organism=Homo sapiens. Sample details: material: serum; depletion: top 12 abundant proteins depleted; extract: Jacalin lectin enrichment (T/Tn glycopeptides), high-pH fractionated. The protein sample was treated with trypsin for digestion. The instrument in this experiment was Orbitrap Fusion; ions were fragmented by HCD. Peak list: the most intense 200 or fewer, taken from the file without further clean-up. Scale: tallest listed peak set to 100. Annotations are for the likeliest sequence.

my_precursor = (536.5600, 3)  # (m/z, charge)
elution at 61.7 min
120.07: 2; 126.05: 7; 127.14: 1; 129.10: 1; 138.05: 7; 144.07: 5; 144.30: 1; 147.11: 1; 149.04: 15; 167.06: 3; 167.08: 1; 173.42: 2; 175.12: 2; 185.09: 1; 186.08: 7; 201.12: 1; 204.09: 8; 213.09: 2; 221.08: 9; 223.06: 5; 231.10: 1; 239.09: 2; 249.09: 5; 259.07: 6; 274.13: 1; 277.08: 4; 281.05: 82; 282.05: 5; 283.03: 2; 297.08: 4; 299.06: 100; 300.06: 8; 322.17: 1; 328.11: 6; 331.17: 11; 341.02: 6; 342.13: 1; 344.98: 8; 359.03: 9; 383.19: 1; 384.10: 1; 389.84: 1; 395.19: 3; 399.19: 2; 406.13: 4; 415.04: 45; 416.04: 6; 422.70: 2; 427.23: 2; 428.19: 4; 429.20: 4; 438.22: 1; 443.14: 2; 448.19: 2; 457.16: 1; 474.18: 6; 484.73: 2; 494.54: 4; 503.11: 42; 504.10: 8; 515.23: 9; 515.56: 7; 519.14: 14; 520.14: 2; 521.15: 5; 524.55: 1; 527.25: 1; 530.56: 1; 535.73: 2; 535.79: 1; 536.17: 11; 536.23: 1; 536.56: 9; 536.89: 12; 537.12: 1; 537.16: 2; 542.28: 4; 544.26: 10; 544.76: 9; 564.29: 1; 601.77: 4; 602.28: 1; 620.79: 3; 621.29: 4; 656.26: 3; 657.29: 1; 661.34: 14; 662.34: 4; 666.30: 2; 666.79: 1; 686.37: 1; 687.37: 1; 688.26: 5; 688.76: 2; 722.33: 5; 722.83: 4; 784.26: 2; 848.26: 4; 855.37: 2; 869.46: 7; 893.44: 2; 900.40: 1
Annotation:
y1+	120.07
y4+	427.23
y5+	564.29
y6+	661.34
y6++	331.17
y8++	438.22
y10++	544.26
y11++	601.77
y12++	666.30
b2+	277.08
b3+	406.13
b4+	521.15
b7+	848.26
b12++	688.26
y6-H2O++	322.17
y12-H2O++	657.29
b2-CH4SO+	213.09
b2-H2O+	259.07
b3-CH4SO+	342.13
b4-CH4SO+	457.16
b7-CH4SO+	784.26
a2+	249.09
parent-CH4SO+++	515.23
parent-H2O+++	530.56
parent+++	536.56
parent-CH4SO+++ isotope	515.56
parent+++ isotope	536.89
y10++ isotope	544.76
y11++ isotope	602.28
y6+ isotope	662.34
y12++ isotope	666.79
b12++ isotope	688.76
ID: M[Oxidation]EEDPDDVPHGHIT
How sure: very likely
Other contenders: n/a
Molecular formula: C66H98N18O27S
Calculated mass: 1606.6570 Da
Error: +0.8 ppm
Share of listed intensity explained: 22%
Cleavages seen: 10 of 13
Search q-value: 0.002
Species: Homo sapiens
Measured neutral mass: 1606.658 Da
Order not shown by the fragments: M1-E2, P5-D6, G11-H12